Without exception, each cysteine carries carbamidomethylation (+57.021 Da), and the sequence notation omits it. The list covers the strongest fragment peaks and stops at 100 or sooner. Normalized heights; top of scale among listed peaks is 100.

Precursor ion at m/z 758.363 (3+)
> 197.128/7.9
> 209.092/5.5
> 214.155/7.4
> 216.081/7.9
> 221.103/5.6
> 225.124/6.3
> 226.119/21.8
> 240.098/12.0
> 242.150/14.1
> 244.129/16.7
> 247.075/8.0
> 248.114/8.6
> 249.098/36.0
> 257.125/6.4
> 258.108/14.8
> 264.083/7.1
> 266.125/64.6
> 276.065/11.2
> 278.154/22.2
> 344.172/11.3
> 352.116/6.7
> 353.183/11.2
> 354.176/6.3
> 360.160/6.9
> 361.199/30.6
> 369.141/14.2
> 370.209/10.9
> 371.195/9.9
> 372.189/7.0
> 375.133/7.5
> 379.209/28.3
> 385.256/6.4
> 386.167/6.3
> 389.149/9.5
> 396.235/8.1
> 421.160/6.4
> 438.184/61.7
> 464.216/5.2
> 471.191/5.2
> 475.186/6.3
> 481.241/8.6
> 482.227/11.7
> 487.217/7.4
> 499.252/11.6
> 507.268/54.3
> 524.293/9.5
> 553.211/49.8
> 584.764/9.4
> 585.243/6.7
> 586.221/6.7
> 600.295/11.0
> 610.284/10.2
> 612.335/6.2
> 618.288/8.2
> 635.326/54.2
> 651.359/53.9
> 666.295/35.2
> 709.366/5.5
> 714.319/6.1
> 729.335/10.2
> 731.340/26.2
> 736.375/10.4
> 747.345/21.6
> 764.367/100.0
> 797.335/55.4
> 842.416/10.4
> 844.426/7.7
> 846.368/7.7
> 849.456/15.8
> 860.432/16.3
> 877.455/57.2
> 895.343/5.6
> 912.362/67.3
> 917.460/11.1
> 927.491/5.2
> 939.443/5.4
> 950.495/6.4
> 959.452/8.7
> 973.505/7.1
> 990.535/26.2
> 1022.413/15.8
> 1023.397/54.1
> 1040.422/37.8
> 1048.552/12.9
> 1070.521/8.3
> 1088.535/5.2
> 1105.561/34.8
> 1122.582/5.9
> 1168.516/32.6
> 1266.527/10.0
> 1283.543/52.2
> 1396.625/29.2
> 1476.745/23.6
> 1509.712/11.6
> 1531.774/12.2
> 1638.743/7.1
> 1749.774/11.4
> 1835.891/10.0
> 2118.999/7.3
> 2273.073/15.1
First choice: HQLQQELLDKQDMLDCMK (prob. 99%)
PTMs: only the fixed ones; Elemental formula: C94H157N27O32S3; Monoisotopic mass: 2272.0650 Da; Matched intensity: 77%; Cleavages seen: 15 of 17; Precursor neutral mass: 2272.067 Da
Annotation: internal QL-CO (214.155), internal QE-H2O (240.098), internal QL (242.150), internal DK (244.129), internal DM (247.075), b2-H2O (248.114), b2-NH3 (249.098), internal QQ (257.125), internal QE (258.108), b2 (266.125), internal DC (276.065), y2 (278.154), internal QEL-H2O (353.183), internal DML (360.160), b3-H2O (361.199), internal QLQ (370.209), internal QEL (371.195), internal DKQ (372.189), internal QDM (375.133), b3 (379.209), internal QQE (386.167), internal LDC (389.149), y3-NH3 (421.160), y3 (438.184), internal DMLD (475.186), internal DKQD (487.217), internal LQQE (499.252), b4 (507.268), y4 (553.211), y9++ (584.764), b5 (635.326), y5 (666.295), a6 (736.375), b6-NH3 (747.345), b6 (764.367), y6 (797.335), a7 (849.456), b7-NH3 (860.432), b7 (877.455), y7-NH3 (895.343), y7 (912.362), b8-NH3 (973.505), b8 (990.535), y8-H2O (1022.413), y8-NH3 (1023.397), y8 (1040.422), b9-NH3 (1088.535), b9 (1105.561), y9 (1168.516), y10-NH3 (1266.527), y10 (1283.543), y11 (1396.625), b12 (1476.745), y12 (1509.712), y13 (1638.743), y14-NH3 (1749.774), b15 (1835.891), y17-NH3 (2118.999), parent (2273.073)

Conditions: The sample: organism: Cuerna striata; material: spermatostyles (pooled from several males); extract: SDS-PAGE gel slice, in-gel tryptic digest; fraction: gel slice 3. The enzyme used for digestion was trypsin. For these measurements the instrument was Orbitrap Fusion Lumos.